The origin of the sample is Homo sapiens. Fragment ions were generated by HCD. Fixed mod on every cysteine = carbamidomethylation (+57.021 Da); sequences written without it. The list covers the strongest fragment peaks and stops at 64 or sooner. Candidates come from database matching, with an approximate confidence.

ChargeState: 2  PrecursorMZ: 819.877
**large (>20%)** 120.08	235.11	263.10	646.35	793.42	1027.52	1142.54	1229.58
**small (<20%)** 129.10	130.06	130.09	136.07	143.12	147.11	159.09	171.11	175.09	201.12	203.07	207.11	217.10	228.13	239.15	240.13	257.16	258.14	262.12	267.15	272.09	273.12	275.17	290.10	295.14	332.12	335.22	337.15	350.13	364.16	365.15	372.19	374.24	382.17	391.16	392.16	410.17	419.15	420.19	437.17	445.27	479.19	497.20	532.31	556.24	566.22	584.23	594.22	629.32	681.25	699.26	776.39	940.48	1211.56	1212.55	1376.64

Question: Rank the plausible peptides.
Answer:
1. DFFSDSFFNSAVQK (very high, 99%)

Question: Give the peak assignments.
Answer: {"120.08": "Imm-F", "129.10": "y1-H2O+", "130.09": "y1-NH3+", "143.12": "internal AV-CO", "147.11": "y1+", "171.11": "internal AV", "203.07": "internal SD", "228.13": "internal VQ", "235.11": "a2+", "257.16": "y2-H2O+", "258.14": "y2-NH3+", "262.12": "internal FN", "263.10": "b2+", "267.15": "internal FF-CO", "272.09": "internal SDS-H2O", "273.12": "internal NSA", "275.17": "y2+", "290.10": "internal SDS", "295.14": "internal FF", "332.12": "internal FSD-H2O", "350.13": "internal FSD", "372.19": "internal NSAV", "374.24": "y3+", "382.17": "a3+", "392.16": "b3-H2O+", "410.17": "b3+", "420.19": "internal FNSA", "437.17": "internal FSDS", "445.27": "y4+", "479.19": "b4-H2O+", "497.20": "b4+", "532.31": "y5+", "594.22": "b5-H2O+", "629.32": "y6-NH3+", "646.35": "y6+", "681.25": "b6-H2O+", "699.26": "b6+", "776.39": "y7-NH3+", "793.42": "y7+", "940.48": "y8+", "1027.52": "y9+", "1142.54": "y10+", "1211.56": "y11-H2O+", "1212.55": "y11-NH3+", "1229.58": "y11+", "1376.64": "y12+"}